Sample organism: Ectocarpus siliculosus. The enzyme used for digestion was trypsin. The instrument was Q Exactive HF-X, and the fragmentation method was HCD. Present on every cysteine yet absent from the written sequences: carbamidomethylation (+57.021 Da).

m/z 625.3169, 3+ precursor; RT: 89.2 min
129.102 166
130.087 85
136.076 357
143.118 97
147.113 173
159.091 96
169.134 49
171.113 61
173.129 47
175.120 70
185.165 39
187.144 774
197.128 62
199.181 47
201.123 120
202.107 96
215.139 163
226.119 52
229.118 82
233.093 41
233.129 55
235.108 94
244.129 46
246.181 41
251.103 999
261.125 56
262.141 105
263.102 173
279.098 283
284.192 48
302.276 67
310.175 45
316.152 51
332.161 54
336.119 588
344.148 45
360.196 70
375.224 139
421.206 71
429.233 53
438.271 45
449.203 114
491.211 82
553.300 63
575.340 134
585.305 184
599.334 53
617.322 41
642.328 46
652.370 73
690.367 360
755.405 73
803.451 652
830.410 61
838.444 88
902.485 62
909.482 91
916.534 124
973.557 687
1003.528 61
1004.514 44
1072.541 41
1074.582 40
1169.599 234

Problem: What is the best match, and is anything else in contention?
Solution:
  TLFDLDPYAWVDKYK, 99%

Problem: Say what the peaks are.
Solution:
129.102 → y1-H2O
130.087 → y1-NH3
136.076 → Y immonium
147.113 → y1
159.091 → W immonium
187.144 → a2
197.128 → b2-H2O
215.139 → b2
310.175 → y2
332.161 → internal-PYA
344.148 → internal-DLD
438.271 → y3
491.211 → internal-FDLD
553.300 → y4
585.305 → y9²⁺
652.370 → y5
830.410 → y13²⁺
838.444 → y6
909.482 → y7
1072.541 → y8
1169.599 → y9

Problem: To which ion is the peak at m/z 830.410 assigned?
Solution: The signal at m/z 830.410 corresponds to y13²⁺, namely the last 13 residues (FDLDPYAWVDKYK), charge 2+.

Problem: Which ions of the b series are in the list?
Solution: b2.

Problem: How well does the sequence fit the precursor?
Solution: The error is -0.5 ppm, given a calculated m/z of 625.3172.